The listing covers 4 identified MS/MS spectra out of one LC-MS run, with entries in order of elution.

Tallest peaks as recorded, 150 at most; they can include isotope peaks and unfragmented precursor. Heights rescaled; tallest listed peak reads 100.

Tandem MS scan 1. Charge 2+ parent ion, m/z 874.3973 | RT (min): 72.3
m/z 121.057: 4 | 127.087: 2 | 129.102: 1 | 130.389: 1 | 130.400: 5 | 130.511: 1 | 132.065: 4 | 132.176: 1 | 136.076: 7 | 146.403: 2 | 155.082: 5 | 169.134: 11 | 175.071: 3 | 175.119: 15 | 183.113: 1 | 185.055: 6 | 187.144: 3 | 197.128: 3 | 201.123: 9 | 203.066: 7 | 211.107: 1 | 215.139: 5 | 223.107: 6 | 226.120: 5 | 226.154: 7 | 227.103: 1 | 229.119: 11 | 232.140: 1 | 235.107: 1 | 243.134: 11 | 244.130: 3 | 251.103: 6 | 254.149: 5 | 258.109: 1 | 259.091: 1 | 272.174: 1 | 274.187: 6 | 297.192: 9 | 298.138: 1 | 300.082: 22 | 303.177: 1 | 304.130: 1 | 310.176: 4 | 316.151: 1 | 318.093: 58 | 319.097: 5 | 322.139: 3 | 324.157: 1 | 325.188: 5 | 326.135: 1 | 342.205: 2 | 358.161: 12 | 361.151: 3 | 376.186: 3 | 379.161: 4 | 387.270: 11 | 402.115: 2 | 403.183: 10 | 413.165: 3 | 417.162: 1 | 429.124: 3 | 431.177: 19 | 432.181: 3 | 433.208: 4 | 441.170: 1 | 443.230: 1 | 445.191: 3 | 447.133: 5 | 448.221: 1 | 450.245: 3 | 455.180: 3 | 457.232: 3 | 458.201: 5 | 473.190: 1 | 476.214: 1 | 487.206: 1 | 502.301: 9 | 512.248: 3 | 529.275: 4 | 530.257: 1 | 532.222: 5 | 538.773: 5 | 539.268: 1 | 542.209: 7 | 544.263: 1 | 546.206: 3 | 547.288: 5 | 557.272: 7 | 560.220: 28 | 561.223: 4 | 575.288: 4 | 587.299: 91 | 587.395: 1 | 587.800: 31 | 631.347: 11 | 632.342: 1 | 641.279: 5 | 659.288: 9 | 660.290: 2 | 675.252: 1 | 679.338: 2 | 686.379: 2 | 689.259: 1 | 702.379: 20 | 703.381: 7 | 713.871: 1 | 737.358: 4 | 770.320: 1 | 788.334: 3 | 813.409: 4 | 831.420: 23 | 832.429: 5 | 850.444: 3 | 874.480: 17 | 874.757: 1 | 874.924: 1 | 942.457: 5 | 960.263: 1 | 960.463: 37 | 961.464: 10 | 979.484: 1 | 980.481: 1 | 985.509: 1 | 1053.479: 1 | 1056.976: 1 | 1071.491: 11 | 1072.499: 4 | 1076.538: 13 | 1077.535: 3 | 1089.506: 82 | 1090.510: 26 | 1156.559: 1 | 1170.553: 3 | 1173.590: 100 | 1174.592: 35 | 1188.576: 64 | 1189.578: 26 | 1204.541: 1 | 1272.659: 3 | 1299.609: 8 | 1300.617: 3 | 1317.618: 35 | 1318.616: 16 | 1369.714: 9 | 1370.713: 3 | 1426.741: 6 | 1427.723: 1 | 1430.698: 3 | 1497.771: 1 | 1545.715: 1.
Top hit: DSDLEVEEEAEDLVR
Confidence: confident, 99%
Precursor mass error: +0.3 ppm
Share of listed intensity explained: 57%
Labelled peaks: y9 (1089.506) | y10 (1188.576) | b3 (318.093) | y8 (960.463) | y11 (1317.618) | b5 (560.220) | y9 isotope (1090.510) | y10 isotope (1189.578) | y7 (831.420) | b3-H2O (300.082) | y6 (702.379) | b4 (431.177) | y11 isotope (1318.616) | y1 (175.119) | internal DLE (358.161) | y5 (631.347) | internal LE (243.134) | y9-H2O (1071.491) | internal DL (229.119) | y3 (387.270) | a4 (403.183) | y8 isotope (961.464) | b6 (659.288) | y4 (502.301) | internal DL-CO (201.123) | y11-H2O (1299.609) | b5-H2O (542.209) | b2 (203.066) | y6 isotope (703.381) | y2 (274.187) | b2-H2O (185.055) | internal LE-CO (215.139) | b3 isotope (319.097) | a5 (532.222) | y7 isotope (832.429) | y8-H2O (942.457) | b6-H2O (641.279) | y9-H2O isotope (1072.499) | b5 isotope (561.223) | y7-H2O (813.409) | y12 (1430.698) | b4-H2O (413.165) | internal SDLE (445.191) | y11-H2O isotope (1300.617) | b4 isotope (432.181) | internal DLEV (457.232) | b7 (788.334) | a2 (175.071) | b6 isotope (660.290) | internal LEV (342.205) | internal EVEE (487.206) | internal SDL-H2O (298.138) | internal SDL (316.151) | internal EE (259.091) | y13 (1545.715) | b7-H2O (770.320)

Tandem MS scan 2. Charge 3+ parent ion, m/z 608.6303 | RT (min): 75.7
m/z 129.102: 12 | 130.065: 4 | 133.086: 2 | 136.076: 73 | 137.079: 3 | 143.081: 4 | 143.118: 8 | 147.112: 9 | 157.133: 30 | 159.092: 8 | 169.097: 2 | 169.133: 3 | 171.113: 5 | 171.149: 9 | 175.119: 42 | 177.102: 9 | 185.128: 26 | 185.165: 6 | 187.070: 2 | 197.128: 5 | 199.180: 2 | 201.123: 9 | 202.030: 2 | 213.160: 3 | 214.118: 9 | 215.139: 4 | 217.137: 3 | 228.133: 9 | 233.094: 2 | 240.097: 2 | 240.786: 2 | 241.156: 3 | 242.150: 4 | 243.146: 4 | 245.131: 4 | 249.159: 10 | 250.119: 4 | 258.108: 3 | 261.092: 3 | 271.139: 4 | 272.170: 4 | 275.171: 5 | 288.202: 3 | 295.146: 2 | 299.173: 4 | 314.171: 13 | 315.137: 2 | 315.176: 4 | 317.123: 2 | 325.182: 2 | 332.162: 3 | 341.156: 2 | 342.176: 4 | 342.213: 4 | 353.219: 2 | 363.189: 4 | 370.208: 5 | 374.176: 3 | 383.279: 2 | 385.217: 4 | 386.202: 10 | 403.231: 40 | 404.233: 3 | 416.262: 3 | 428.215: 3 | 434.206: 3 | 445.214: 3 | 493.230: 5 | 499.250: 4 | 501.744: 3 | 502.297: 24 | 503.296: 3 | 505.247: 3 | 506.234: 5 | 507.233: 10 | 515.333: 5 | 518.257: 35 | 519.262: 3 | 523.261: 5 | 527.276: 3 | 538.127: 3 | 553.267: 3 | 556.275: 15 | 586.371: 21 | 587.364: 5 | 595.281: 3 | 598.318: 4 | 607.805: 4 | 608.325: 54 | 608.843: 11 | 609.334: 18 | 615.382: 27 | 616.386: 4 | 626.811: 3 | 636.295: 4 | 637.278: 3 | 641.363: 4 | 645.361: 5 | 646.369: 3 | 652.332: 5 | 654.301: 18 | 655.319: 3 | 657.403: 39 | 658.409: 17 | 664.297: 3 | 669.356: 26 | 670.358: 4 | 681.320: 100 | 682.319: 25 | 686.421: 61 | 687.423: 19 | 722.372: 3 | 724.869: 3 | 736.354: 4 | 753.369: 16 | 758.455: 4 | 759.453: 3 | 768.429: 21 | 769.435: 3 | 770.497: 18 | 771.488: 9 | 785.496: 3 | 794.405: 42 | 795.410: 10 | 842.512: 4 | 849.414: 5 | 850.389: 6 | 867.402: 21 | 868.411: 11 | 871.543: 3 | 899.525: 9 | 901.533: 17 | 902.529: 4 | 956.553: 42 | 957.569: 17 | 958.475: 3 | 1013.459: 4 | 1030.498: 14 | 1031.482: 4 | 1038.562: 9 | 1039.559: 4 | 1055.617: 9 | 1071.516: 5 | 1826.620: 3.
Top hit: QSHGLMVNYLYDLDR
Confidence: confident, 99%
Precursor mass error: +1.0 ppm
Share of listed intensity explained: 38%
Labelled peaks: y5 (681.320) | imm Y (136.076) | y6 (794.405) | y1 (175.119) | y3 (403.231) | y4 (518.257) | y5 isotope (682.319) | b8 (867.402) | b6 (654.301) | b7 (753.369) | b8 isotope (868.411) | b9-NH3²⁺ (507.233) | y3-NH3 (386.202) | y6 isotope (795.410) | internal VN (214.118) | internal GL-CO (143.118) | b8-NH3 (850.389) | b5 (523.261) | internal GL (171.113) | y8 (1071.516) | b5-NH3 (506.234) | b8-H2O (849.414) | internal LM (245.131) | y3-H2O (385.217) | b6-H2O (636.295) | y12²⁺ (736.354) | b9-NH3 (1013.459) | y5-H2O²⁺ (332.162) | y3 isotope (404.233) | internal LM-CO (217.137) | b8²⁺ (434.206) | y5-NH3 (664.297) | b5-H2O (505.247) | y4 isotope (519.262) | imm Y isotope (137.079) | b6-NH3 (637.278)

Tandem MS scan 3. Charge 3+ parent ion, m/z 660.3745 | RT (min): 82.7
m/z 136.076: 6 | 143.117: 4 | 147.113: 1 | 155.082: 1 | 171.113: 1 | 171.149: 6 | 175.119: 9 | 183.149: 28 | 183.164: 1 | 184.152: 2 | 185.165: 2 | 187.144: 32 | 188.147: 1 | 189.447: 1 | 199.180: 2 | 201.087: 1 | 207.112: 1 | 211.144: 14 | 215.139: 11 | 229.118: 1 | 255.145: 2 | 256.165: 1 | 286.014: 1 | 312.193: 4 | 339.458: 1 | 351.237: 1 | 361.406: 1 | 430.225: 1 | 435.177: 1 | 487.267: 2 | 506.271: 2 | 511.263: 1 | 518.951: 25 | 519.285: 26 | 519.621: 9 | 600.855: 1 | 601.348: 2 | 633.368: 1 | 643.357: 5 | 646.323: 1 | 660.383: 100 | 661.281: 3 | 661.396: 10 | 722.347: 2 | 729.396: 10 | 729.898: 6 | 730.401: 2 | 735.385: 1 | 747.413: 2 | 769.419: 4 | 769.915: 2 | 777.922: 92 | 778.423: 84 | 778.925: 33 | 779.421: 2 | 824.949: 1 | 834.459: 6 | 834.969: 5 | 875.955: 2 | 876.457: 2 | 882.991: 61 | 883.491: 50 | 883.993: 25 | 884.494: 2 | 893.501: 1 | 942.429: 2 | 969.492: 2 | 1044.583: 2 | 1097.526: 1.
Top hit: TLPLPGAERPFSLLTNPR
Confidence: fairly confident, 90%
Precursor mass error: +0.8 ppm
Share of listed intensity explained: 66%
Labelled peaks: y14²⁺ (777.922) | y14²⁺ isotope (778.423) | y16²⁺ (882.991) | y16²⁺ isotope (883.491) | y14²⁺ 2nd isotope (778.925) | a2 (187.144) | internal LP-CO (183.149) | y16²⁺ 2nd isotope (883.993) | internal LP (211.144) | b2 (215.139) | y13²⁺ (729.396) | y1 (175.119) | y15²⁺ (834.459) | y13²⁺ isotope (729.898) | b3 (312.193) | y2-NH3 (255.145) | internal LP-CO isotope (184.152) | y9 (1044.583) | y13²⁺ 2nd isotope (730.401) | y14²⁺ 3rd isotope (779.421) | y16²⁺ 3rd isotope (884.494) | y4 (487.267) | a2 isotope (188.147) | internal PG (155.082) | internal PGAER (511.263) | internal AE (201.087)

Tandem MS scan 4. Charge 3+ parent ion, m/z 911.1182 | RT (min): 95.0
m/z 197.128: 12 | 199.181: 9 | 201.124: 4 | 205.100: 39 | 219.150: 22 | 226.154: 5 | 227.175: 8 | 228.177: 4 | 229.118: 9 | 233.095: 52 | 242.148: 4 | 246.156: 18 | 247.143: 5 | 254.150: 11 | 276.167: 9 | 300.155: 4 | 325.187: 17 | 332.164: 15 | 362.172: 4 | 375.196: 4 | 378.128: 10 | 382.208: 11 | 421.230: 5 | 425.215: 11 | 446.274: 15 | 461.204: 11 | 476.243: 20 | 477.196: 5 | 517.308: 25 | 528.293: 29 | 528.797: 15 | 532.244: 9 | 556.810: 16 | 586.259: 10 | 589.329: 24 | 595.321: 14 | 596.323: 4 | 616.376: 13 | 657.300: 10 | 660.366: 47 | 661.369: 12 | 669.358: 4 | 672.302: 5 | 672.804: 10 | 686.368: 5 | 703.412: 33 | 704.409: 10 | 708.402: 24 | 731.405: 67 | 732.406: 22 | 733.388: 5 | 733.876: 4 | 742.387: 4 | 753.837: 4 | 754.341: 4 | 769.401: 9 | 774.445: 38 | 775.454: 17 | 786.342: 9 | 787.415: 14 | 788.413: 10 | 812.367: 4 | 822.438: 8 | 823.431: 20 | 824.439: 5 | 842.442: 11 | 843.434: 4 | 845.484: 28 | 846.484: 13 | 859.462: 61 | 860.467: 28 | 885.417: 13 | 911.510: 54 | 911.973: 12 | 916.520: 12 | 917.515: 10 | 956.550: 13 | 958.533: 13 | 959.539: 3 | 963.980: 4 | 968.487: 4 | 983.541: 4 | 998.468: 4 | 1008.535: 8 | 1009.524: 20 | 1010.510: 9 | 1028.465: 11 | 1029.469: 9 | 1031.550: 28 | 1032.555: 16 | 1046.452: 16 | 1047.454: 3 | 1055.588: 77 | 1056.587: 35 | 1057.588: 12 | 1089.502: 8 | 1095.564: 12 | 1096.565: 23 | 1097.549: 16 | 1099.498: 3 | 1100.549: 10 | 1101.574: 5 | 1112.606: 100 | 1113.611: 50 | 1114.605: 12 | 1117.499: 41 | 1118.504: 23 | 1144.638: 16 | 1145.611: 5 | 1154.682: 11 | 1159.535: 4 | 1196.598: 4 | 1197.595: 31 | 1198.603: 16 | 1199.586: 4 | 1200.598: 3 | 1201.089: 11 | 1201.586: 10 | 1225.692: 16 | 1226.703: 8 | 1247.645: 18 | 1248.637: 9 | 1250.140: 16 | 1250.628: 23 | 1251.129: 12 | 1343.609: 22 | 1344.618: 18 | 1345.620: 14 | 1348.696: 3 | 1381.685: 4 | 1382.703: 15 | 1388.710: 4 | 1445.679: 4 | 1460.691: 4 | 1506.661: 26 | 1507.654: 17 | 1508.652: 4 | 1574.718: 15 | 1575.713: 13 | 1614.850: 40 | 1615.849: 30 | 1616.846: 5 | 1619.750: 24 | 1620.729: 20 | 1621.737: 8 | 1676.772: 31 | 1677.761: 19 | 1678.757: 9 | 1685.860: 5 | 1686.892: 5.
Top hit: TMVEAFETHAPEYLGPVQAALTEAR
Confidence: confident, 99%
Precursor mass error: +0.2 ppm
Share of listed intensity explained: 58%
Labelled peaks: y11 (1112.606) | y10 (1055.588) | y7 (731.405) | y8 (859.462) | b2 (233.095) | y11 isotope (1113.611) | y6 (660.366) | b10 (1117.499) | y15 (1614.850) | a2 (205.100) | y10 isotope (1056.587) | b15 (1676.772) | y15 isotope (1615.849) | y10²⁺ (528.293) | y8 isotope (860.467) | b13 (1506.661) | b14 (1619.750) | y5 (589.329) | b10 isotope (1118.504) | y7 isotope (732.406) | b12 (1343.609) | y4 (476.243) | b15 isotope (1677.761) | y2 (246.156) | b12 isotope (1344.618) | b13 isotope (1507.654) | internal PVQ (325.187) | y12 (1225.692) | y11²⁺ (556.810) | y23²⁺ (1250.140) | b9 (1046.452) | y10²⁺ isotope (528.797) | b3 (332.164) | b12 2nd isotope (1345.620) | y9 (958.533) | internal PV (197.128) | y10 2nd isotope (1057.588) | y11-NH3 (1095.564) | y11 2nd isotope (1114.605) | y6 isotope (661.369) | internal GPVQ (382.208) | b4 (461.204) | internal GPV (254.150) | b9-H2O (1028.465) | y8-NH3 (842.442) | y20²⁺ (1100.549) | internal VE (229.118) | b15 2nd isotope (1678.757) | b5 (532.244) | b9-H2O isotope (1029.469) | y12 isotope (1226.703) | a10 (1089.502) | y8-H2O²⁺ (421.230) | y13-NH3²⁺ (686.368) | b12²⁺ (672.302) | y15 2nd isotope (1616.846) | y16 (1685.860) | b13 2nd isotope (1508.652) | internal VEA (300.155) | internal VE-CO (201.124) | y3 (375.196) | b13²⁺ isotope (754.341) | y16²⁺ (843.434) | b13²⁺ (753.837) | b10-H2O (1099.498) | b9 isotope (1047.454) | y9 isotope (959.539)
Likely interfering peptide: VFDDFTSWNLGLSYR (2+), giving b2 (247.143) | b3 (362.172) | y3 (425.215) | b4 (477.196) | y5 (595.321) | y6 (708.402) | y10 (1196.598)

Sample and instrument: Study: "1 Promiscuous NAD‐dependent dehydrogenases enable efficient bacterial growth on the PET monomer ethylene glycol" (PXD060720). The sample originates from Paracoccus denitrificans SD1. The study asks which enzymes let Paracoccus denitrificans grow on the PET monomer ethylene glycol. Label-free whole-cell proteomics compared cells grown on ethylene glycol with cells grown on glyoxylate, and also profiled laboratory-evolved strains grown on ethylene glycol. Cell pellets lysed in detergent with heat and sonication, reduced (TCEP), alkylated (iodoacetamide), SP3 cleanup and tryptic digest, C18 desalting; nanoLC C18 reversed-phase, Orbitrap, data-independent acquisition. Conditions of this sample: material: cells. Digestion was done with trypsin. Precursors were fragmented using HCD; instrument: Orbitrap Exploris 480.